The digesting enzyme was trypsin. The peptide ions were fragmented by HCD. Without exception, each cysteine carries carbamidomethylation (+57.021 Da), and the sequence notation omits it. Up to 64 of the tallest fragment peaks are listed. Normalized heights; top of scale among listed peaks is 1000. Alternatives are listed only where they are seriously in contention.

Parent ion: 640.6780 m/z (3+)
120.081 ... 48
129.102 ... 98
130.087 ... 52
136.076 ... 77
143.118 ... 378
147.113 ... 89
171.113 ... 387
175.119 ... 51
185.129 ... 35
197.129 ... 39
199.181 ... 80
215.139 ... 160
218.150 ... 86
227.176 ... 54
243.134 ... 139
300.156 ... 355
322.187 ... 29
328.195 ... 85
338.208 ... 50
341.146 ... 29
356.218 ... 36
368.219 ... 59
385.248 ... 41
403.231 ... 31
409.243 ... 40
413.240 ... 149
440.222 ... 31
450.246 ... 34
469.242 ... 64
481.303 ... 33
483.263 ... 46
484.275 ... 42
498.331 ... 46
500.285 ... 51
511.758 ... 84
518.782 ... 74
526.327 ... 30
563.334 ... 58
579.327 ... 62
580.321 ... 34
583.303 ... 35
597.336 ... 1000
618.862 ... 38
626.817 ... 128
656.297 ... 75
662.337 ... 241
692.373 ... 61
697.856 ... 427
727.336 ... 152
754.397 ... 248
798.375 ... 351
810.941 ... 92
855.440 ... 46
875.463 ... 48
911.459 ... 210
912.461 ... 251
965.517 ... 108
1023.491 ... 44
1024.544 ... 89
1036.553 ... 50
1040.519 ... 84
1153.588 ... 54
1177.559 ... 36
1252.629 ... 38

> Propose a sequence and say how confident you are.
GLELLAASEAPRDPPGQAK
Posterior probability: 0.99

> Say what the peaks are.
147.113 -> y1; 218.150 -> y2; 403.231 -> y4; 500.285 -> y5; 597.336 -> y6; 965.517 -> y9; 483.263 -> y9++; 1036.553 -> y10; 518.782 -> y10++; 583.303 -> y11++; 1252.629 -> y12; 626.817 -> y12++; 697.856 -> y14++; 754.397 -> y15++; 810.941 -> y16++; 875.463 -> y17++; 171.113 -> b2; 300.156 -> b3; 413.240 -> b4; 526.327 -> b5; 129.102 -> y1-H2O; 130.087 -> y1-NH3; 143.118 -> a2; 385.248 -> a4; 498.331 -> a5; 185.129 -> LA internal; 199.181 -> LL-CO internal; 215.139 -> LE-CO internal; 227.176 -> LL internal; 243.134 -> LE internal; 338.208 -> LEL-H2O internal; 356.218 -> LEL internal

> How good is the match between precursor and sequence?
m/z (calc) = 640.6777; error = +0.5 ppm.